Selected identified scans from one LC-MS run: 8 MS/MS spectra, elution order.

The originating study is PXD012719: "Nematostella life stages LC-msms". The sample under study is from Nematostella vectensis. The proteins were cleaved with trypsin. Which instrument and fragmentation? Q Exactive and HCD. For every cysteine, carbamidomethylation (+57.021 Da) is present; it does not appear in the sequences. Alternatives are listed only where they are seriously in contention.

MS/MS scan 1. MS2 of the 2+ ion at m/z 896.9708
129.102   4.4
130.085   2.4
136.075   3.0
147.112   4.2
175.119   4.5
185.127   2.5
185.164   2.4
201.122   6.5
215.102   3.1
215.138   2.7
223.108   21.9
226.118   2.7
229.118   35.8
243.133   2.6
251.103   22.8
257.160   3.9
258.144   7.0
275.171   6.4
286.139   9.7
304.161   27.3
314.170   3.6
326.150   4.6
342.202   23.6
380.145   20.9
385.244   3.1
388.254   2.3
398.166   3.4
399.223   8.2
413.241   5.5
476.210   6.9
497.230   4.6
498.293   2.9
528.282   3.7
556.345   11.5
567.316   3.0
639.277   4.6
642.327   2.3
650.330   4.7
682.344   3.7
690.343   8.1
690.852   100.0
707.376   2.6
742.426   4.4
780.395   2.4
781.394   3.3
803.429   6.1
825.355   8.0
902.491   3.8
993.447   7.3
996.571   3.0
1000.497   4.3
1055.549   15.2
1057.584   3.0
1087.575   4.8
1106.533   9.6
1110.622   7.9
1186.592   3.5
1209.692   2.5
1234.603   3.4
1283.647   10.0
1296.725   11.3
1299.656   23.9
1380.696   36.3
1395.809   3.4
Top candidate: VELAPPMPSEWPAIQK [near certain, 99%]
Formula: C83H129N19O23S | Theoretical neutral mass: 1791.9229 Da | Precursor error: +2.3 ppm | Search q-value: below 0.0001
Identified fragments:
129.102   4.4 y1-H2O
130.085   2.4 y1-NH3
136.075   3.0 n/a
147.112   4.2 y1
175.119   4.5 n/a
185.127   2.5 int. LA
185.164   2.4 n/a
201.122   6.5 a2
215.102   3.1 n/a
215.138   2.7 int. EL-CO
223.108   21.9 n/a
226.118   2.7 n/a
229.118   35.8 b2
243.133   2.6 int. EL
251.103   22.8 n/a
257.160   3.9 y2-H2O
258.144   7.0 y2-NH3
275.171   6.4 y2
286.139   9.7 n/a
304.161   27.3 n/a
314.170   3.6 int. ELA
326.150   4.6 n/a
342.202   23.6 b3
380.145   20.9 n/a
385.244   3.1 a4
388.254   2.3 y3
398.166   3.4 n/a
399.223   8.2 n/a
413.241   5.5 b4
476.210   6.9 n/a
497.230   4.6 n/a
498.293   2.9 n/a
528.282   3.7 y9^2
556.345   11.5 y5
567.316   3.0 n/a
639.277   4.6 int. PPMPSE
642.327   2.3 y11^2
650.330   4.7 n/a
682.344   3.7 y12-NH3^2
690.343   8.1 n/a
690.852   100.0 y12^2
707.376   2.6 n/a
742.426   4.4 y6
780.395   2.4 n/a
781.394   3.3 n/a
803.429   6.1 n/a
825.355   8.0 n/a
902.491   3.8 n/a
993.447   7.3 n/a
996.571   3.0 n/a
1000.497   4.3 n/a
1055.549   15.2 y9
1057.584   3.0 n/a
1087.575   4.8 n/a
1106.533   9.6 n/a
1110.622   7.9 n/a
1186.592   3.5 y10
1209.692   2.5 n/a
1234.603   3.4 n/a
1283.647   10.0 y11
1296.725   11.3 n/a
1299.656   23.9 n/a
1380.696   36.3 y12
1395.809   3.4 n/a

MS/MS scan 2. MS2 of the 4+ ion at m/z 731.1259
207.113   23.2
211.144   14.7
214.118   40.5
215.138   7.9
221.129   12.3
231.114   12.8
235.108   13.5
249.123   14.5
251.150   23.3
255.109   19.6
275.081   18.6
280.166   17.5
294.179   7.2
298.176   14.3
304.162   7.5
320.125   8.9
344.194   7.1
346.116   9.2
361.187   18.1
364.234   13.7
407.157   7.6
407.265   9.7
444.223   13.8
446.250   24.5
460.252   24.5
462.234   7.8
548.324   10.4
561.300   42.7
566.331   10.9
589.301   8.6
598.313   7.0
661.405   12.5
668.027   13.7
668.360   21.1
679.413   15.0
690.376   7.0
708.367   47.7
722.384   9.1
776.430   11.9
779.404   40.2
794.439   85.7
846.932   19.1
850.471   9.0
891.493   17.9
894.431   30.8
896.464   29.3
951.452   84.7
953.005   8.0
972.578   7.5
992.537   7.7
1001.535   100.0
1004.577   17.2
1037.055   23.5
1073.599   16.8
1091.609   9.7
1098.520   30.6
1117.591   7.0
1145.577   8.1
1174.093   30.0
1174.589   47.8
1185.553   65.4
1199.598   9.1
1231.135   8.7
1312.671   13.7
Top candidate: NVFTLGGCAPIVGSHVLSFDKEADLFK [near certain, 99%]
Formula: C133H205N33O39S | Theoretical neutral mass: 2920.4793 Da | Precursor error: -1.6 ppm | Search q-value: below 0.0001
Identified fragments:
207.113   23.2 n/a
211.144   14.7 n/a
214.118   40.5 b2
215.138   7.9 n/a
221.129   12.3 n/a
231.114   12.8 n/a
235.108   13.5 n/a
249.123   14.5 n/a
251.150   23.3 n/a
255.109   19.6 n/a
275.081   18.6 int. GGC
280.166   17.5 n/a
294.179   7.2 y2
298.176   14.3 n/a
304.162   7.5 n/a
320.125   8.9 n/a
344.194   7.1 n/a
346.116   9.2 int. GGCA
361.187   18.1 b3
364.234   13.7 n/a
407.157   7.6 n/a
407.265   9.7 y3
444.223   13.8 b4-H2O
446.250   24.5 n/a
460.252   24.5 n/a
462.234   7.8 b4
548.324   10.4 n/a
561.300   42.7 n/a
566.331   10.9 n/a
589.301   8.6 n/a
598.313   7.0 n/a
661.405   12.5 n/a
668.027   13.7 y18^3
668.360   21.1 y18^3 M+1
679.413   15.0 n/a
690.376   7.0 n/a
708.367   47.7 n/a
722.384   9.1 n/a
776.430   11.9 n/a
779.404   40.2 n/a
794.439   85.7 n/a
846.932   19.1 y15^2
850.471   9.0 y7
891.493   17.9 n/a
894.431   30.8 n/a
896.464   29.3 y16^2
951.452   84.7 n/a
953.005   8.0 y17^2
972.578   7.5 n/a
992.537   7.7 y18-H2O^2
1001.535   100.0 y18^2
1004.577   17.2 n/a
1037.055   23.5 y19^2
1073.599   16.8 n/a
1091.609   9.7 n/a
1098.520   30.6 n/a
1117.591   7.0 n/a
1145.577   8.1 y21^2
1174.093   30.0 y22^2
1174.589   47.8 y22^2 M+1
1185.553   65.4 n/a
1199.598   9.1 y10
1231.135   8.7 n/a
1312.671   13.7 y11

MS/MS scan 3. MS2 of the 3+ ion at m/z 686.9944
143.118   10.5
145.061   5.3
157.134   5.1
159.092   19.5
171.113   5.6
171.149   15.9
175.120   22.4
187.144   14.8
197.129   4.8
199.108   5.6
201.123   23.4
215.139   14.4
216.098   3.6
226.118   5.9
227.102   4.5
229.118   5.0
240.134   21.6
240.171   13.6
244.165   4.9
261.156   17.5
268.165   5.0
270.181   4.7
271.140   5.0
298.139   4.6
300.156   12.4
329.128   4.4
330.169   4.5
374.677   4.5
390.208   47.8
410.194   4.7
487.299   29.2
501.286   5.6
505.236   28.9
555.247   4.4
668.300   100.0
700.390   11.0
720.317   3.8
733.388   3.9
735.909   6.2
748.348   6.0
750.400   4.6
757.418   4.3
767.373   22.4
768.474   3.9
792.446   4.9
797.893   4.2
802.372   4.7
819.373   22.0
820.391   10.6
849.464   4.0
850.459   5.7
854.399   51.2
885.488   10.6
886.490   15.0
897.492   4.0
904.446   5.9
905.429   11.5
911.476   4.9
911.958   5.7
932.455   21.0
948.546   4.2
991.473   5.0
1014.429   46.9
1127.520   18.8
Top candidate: VVNCFQALLCSVYDSQR [near certain, 99%]
Formula: C88H139N25O28S2 | Theoretical neutral mass: 2057.9663 Da | Precursor error: -2.4 ppm | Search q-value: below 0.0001
Identified fragments:
143.118   10.5 n/a
145.061   5.3 n/a
157.134   5.1 n/a
159.092   19.5 n/a
171.113   5.6 n/a
171.149   15.9 a2
175.120   22.4 y1
187.144   14.8 n/a
197.129   4.8 n/a
199.108   5.6 n/a
201.123   23.4 n/a
215.139   14.4 n/a
216.098   3.6 int. SQ
226.118   5.9 n/a
227.102   4.5 n/a
229.118   5.0 n/a
240.134   21.6 n/a
240.171   13.6 n/a
244.165   4.9 n/a
261.156   17.5 n/a
268.165   5.0 n/a
270.181   4.7 n/a
271.140   5.0 n/a
298.139   4.6 n/a
300.156   12.4 n/a
329.128   4.4 n/a
330.169   4.5 n/a
374.677   4.5 n/a
390.208   47.8 y3
410.194   4.7 n/a
487.299   29.2 n/a
501.286   5.6 n/a
505.236   28.9 y4
555.247   4.4 y9-H2O^2
668.300   100.0 y5
700.390   11.0 n/a
720.317   3.8 n/a
733.388   3.9 n/a
735.909   6.2 n/a
748.348   6.0 b6
750.400   4.6 n/a
757.418   4.3 n/a
767.373   22.4 y6
768.474   3.9 n/a
792.446   4.9 n/a
797.893   4.2 n/a
802.372   4.7 n/a
819.373   22.0 b7
820.391   10.6 n/a
849.464   4.0 n/a
850.459   5.7 n/a
854.399   51.2 y7
885.488   10.6 n/a
886.490   15.0 n/a
897.492   4.0 n/a
904.446   5.9 n/a
905.429   11.5 n/a
911.476   4.9 n/a
911.958   5.7 n/a
932.455   21.0 b8
948.546   4.2 n/a
991.473   5.0 n/a
1014.429   46.9 y8
1127.520   18.8 y9

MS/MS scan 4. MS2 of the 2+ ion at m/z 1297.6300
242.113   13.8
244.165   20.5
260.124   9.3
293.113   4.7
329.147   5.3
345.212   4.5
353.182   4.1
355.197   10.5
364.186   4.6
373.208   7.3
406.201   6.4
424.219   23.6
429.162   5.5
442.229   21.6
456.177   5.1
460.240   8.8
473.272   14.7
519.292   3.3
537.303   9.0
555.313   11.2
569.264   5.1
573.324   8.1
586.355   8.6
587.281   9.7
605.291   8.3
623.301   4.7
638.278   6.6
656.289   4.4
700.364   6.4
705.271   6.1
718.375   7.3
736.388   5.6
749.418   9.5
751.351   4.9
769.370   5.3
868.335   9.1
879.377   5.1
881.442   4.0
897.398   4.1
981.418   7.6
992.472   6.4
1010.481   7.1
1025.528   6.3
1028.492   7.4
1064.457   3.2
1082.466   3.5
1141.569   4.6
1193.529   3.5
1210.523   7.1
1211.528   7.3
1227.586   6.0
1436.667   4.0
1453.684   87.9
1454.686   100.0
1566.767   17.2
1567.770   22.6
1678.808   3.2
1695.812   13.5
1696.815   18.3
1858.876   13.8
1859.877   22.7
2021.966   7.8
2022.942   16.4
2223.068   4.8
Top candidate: STAISLYYELPESDFEYITQPK [near certain, 98%]
Formula: C120H176N24O40 | Theoretical neutral mass: 2593.2476 Da | Precursor error: -0.8 ppm | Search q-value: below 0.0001
Identified fragments:
242.113   13.8 b3-H2O
244.165   20.5 y2
260.124   9.3 b3
293.113   4.7 int. YE
329.147   5.3 n/a
345.212   4.5 a4
353.182   4.1 n/a
355.197   10.5 b4-H2O
364.186   4.6 int. SLY
373.208   7.3 b4
406.201   6.4 n/a
424.219   23.6 n/a
429.162   5.5 int. PESD
442.229   21.6 b5-H2O
456.177   5.1 int. YYE
460.240   8.8 b5
473.272   14.7 y4
519.292   3.3 n/a
537.303   9.0 n/a
555.313   11.2 b6-H2O
569.264   5.1 int. LYYE
573.324   8.1 b6
586.355   8.6 y5
587.281   9.7 n/a
605.291   8.3 n/a
623.301   4.7 n/a
638.278   6.6 n/a
656.289   4.4 n/a
700.364   6.4 n/a
705.271   6.1 int. PESDFE
718.375   7.3 b7-H2O
736.388   5.6 b7
749.418   9.5 y6
751.351   4.9 n/a
769.370   5.3 n/a
868.335   9.1 n/a
879.377   5.1 n/a
881.442   4.0 b8-H2O
897.398   4.1 n/a
981.418   7.6 n/a
992.472   6.4 n/a
1010.481   7.1 b9-H2O
1025.528   6.3 y8
1028.492   7.4 b9
1064.457   3.2 n/a
1082.466   3.5 n/a
1141.569   4.6 b10
1193.529   3.5 n/a
1210.523   7.1 n/a
1211.528   7.3 n/a
1227.586   6.0 y10
1436.667   4.0 n/a
1453.684   87.9 y12
1454.686   100.0 y12 M+1
1566.767   17.2 y13
1567.770   22.6 y13 M+1
1678.808   3.2 n/a
1695.812   13.5 y14
1696.815   18.3 y14 M+1
1858.876   13.8 y15
1859.877   22.7 y15 M+1
2021.966   7.8 n/a
2022.942   16.4 n/a
2223.068   4.8 n/a

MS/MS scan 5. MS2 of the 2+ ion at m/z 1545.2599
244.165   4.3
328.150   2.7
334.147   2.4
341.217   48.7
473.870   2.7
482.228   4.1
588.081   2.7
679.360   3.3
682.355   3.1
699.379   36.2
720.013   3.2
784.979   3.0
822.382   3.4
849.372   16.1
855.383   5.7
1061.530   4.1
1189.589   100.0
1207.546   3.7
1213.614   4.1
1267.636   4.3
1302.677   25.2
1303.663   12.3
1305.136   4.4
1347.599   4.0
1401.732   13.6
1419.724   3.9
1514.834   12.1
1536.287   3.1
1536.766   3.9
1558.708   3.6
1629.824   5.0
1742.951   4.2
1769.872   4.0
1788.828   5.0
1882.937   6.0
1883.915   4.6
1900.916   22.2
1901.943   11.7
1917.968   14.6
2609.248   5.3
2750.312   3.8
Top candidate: GPPETPFEGGTYNLDIVIPETYPFNPPK [very likely, 90%]
Formula: C145H209N31O44 | Theoretical neutral mass: 3088.5070 Da | Precursor error: -0.6 ppm | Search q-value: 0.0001
Identified fragments:
244.165   4.3 y2
328.150   2.7 int. PET
334.147   2.4 n/a
341.217   48.7 y3
473.870   2.7 n/a
482.228   4.1 b5
588.081   2.7 n/a
679.360   3.3 n/a
682.355   3.1 y6-NH3
699.379   36.2 y6
720.013   3.2 n/a
784.979   3.0 n/a
822.382   3.4 n/a
849.372   16.1 n/a
855.383   5.7 b8
1061.530   4.1 n/a
1189.589   100.0 y10
1207.546   3.7 n/a
1213.614   4.1 n/a
1267.636   4.3 n/a
1302.677   25.2 y11
1303.663   12.3 n/a
1305.136   4.4 n/a
1347.599   4.0 b13
1401.732   13.6 y12
1419.724   3.9 y25^2
1514.834   12.1 y13
1536.287   3.1 n/a
1536.766   3.9 prec-NH3^2
1558.708   3.6 n/a
1629.824   5.0 y14
1742.951   4.2 y15
1769.872   4.0 b17-H2O
1788.828   5.0 n/a
1882.937   6.0 b18-H2O
1883.915   4.6 b18-NH3
1900.916   22.2 b18
1901.943   11.7 n/a
1917.968   14.6 n/a
2609.248   5.3 n/a
2750.312   3.8 n/a

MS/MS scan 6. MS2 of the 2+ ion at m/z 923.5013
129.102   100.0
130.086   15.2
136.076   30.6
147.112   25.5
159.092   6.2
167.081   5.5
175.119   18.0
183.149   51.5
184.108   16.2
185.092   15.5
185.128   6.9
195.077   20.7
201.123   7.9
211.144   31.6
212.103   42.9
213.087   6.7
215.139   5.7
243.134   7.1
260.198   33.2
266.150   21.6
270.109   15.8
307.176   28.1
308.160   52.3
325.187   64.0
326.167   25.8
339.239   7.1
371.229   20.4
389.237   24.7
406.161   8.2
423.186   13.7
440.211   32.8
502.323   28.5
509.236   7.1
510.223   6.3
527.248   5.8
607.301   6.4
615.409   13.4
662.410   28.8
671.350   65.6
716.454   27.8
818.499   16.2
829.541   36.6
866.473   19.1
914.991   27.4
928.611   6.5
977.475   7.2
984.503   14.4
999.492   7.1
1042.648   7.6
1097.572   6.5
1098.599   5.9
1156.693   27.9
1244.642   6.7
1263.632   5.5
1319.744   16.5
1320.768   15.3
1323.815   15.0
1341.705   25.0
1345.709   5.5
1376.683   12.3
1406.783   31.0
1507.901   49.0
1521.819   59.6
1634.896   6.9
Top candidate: NPIDSYNNVLTLLELK [near certain, 99%]
Formula: C83H136N20O27 | Theoretical neutral mass: 1844.9884 Da | Precursor error: -0.2 ppm | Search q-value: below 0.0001
Identified fragments:
129.102   100.0 y1-H2O
130.086   15.2 y1-NH3
136.076   30.6 Imm-Y
147.112   25.5 y1
159.092   6.2 n/a
167.081   5.5 n/a
175.119   18.0 n/a
183.149   51.5 int. PI-CO
184.108   16.2 a2
185.092   15.5 n/a
185.128   6.9 n/a
195.077   20.7 b2-NH3
201.123   7.9 n/a
211.144   31.6 int. PI
212.103   42.9 b2
213.087   6.7 n/a
215.139   5.7 int. LT
243.134   7.1 int. LE
260.198   33.2 y2
266.150   21.6 n/a
270.109   15.8 n/a
307.176   28.1 b3-H2O
308.160   52.3 b3-NH3
325.187   64.0 b3
326.167   25.8 n/a
339.239   7.1 n/a
371.229   20.4 y3-H2O
389.237   24.7 y3
406.161   8.2 n/a
423.186   13.7 b4-NH3
440.211   32.8 b4
502.323   28.5 y4
509.236   7.1 b5-H2O
510.223   6.3 b5-NH3
527.248   5.8 b5
607.301   6.4 n/a
615.409   13.4 y5
662.410   28.8 n/a
671.350   65.6 n/a
716.454   27.8 y6
818.499   16.2 n/a
829.541   36.6 y7
866.473   19.1 y15^2
914.991   27.4 prec-NH3^2
928.611   6.5 y8
977.475   7.2 n/a
984.503   14.4 n/a
999.492   7.1 n/a
1042.648   7.6 y9
1097.572   6.5 n/a
1098.599   5.9 n/a
1156.693   27.9 y10
1244.642   6.7 n/a
1263.632   5.5 n/a
1319.744   16.5 y11
1320.768   15.3 n/a
1323.815   15.0 n/a
1341.705   25.0 n/a
1345.709   5.5 n/a
1376.683   12.3 n/a
1406.783   31.0 y12
1507.901   49.0 n/a
1521.819   59.6 y13
1634.896   6.9 y14

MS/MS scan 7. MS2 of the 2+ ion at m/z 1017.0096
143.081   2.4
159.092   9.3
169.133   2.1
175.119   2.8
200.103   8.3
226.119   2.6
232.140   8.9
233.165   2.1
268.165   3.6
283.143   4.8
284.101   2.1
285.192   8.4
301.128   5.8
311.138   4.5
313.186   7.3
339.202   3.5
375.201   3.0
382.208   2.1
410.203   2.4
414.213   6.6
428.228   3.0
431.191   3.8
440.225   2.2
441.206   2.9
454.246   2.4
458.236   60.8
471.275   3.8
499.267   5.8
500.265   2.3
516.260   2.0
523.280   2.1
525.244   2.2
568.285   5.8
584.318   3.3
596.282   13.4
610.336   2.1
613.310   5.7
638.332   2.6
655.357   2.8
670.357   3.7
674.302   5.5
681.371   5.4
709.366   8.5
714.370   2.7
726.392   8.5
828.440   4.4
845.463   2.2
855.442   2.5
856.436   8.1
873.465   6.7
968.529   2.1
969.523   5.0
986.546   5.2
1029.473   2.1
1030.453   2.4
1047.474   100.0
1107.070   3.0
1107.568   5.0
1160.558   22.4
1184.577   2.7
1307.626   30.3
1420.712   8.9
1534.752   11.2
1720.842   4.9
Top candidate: AAGLWNLFIPFETDPEGR [near certain, 99%]
Formula: C95H137N23O27 | Theoretical neutral mass: 2032.0054 Da | Precursor error: -0.4 ppm | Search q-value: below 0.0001
Identified fragments:
143.081   2.4 b2
159.092   9.3 Imm-W
169.133   2.1 n/a
175.119   2.8 y1
200.103   8.3 b3
226.119   2.6 n/a
232.140   8.9 y2
233.165   2.1 n/a
268.165   3.6 n/a
283.143   4.8 n/a
284.101   2.1 n/a
285.192   8.4 a4
301.128   5.8 int. WN
311.138   4.5 n/a
313.186   7.3 b4
339.202   3.5 n/a
375.201   3.0 int. NLF
382.208   2.1 n/a
410.203   2.4 n/a
414.213   6.6 int. LWN
428.228   3.0 int. AGLW
431.191   3.8 n/a
440.225   2.2 y4-H2O
441.206   2.9 y4-NH3
454.246   2.4 n/a
458.236   60.8 y4
471.275   3.8 a5
499.267   5.8 b5
500.265   2.3 n/a
516.260   2.0 n/a
523.280   2.1 n/a
525.244   2.2 n/a
568.285   5.8 n/a
584.318   3.3 n/a
596.282   13.4 b6-NH3
610.336   2.1 n/a
613.310   5.7 b6
638.332   2.6 n/a
655.357   2.8 n/a
670.357   3.7 n/a
674.302   5.5 n/a
681.371   5.4 n/a
709.366   8.5 b7-NH3
714.370   2.7 n/a
726.392   8.5 b7
828.440   4.4 n/a
845.463   2.2 a8
855.442   2.5 n/a
856.436   8.1 b8-NH3
873.465   6.7 b8
968.529   2.1 b9-H2O
969.523   5.0 b9-NH3
986.546   5.2 b9
1029.473   2.1 y9-H2O
1030.453   2.4 y9-NH3
1047.474   100.0 y9
1107.070   3.0 n/a
1107.568   5.0 n/a
1160.558   22.4 y10
1184.577   2.7 n/a
1307.626   30.3 y11
1420.712   8.9 y12
1534.752   11.2 y13
1720.842   4.9 y14

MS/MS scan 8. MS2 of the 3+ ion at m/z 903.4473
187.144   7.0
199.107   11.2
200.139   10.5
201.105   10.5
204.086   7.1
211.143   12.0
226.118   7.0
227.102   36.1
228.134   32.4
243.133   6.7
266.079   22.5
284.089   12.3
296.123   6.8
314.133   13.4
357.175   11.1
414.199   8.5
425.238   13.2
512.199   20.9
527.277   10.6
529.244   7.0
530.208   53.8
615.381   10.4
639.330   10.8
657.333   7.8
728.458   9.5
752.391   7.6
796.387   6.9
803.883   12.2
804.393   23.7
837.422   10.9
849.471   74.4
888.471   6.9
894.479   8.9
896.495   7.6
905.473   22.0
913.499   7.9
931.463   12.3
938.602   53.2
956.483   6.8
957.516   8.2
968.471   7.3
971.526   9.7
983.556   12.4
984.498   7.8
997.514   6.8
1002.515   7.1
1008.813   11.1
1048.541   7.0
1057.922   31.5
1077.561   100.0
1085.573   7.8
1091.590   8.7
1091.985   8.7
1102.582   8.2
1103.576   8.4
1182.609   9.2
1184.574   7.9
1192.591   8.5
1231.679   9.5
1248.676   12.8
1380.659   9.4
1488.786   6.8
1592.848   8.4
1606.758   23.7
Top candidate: NLEGIIESFVPESTDPMPLYDTLK [very likely, 90%]
Formula: C122H190N26O41S | Theoretical neutral mass: 2707.3303 Da | Precursor error: -3.8 ppm | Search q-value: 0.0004
Identified fragments:
187.144   7.0 n/a
199.107   11.2 n/a
200.139   10.5 a2
201.105   10.5 n/a
204.086   7.1 n/a
211.143   12.0 n/a
226.118   7.0 n/a
227.102   36.1 n/a
228.134   32.4 b2
243.133   6.7 n/a
266.079   22.5 n/a
284.089   12.3 n/a
296.123   6.8 int. PES-H2O
314.133   13.4 int. PES
357.175   11.1 b3
414.199   8.5 b4
425.238   13.2 y7^2
512.199   20.9 n/a
527.277   10.6 b5
529.244   7.0 n/a
530.208   53.8 int. PESTD
615.381   10.4 n/a
639.330   10.8 y5
657.333   7.8 n/a
728.458   9.5 n/a
752.391   7.6 b7-NH3
796.387   6.9 n/a
803.883   12.2 y14^2
804.393   23.7 n/a
837.422   10.9 n/a
849.471   74.4 y7
888.471   6.9 n/a
894.479   8.9 n/a
896.495   7.6 n/a
905.473   22.0 n/a
913.499   7.9 n/a
931.463   12.3 n/a
938.602   53.2 n/a
956.483   6.8 n/a
957.516   8.2 n/a
968.471   7.3 n/a
971.526   9.7 n/a
983.556   12.4 n/a
984.498   7.8 n/a
997.514   6.8 n/a
1002.515   7.1 n/a
1008.813   11.1 n/a
1048.541   7.0 n/a
1057.922   31.5 n/a
1077.561   100.0 y9
1085.573   7.8 n/a
1091.590   8.7 n/a
1091.985   8.7 n/a
1102.582   8.2 b10
1103.576   8.4 b10 M+1
1182.609   9.2 b11-NH3
1184.574   7.9 n/a
1192.591   8.5 y10
1231.679   9.5 n/a
1248.676   12.8 n/a
1380.659   9.4 y12
1488.786   6.8 n/a
1592.848   8.4 n/a
1606.758   23.7 y14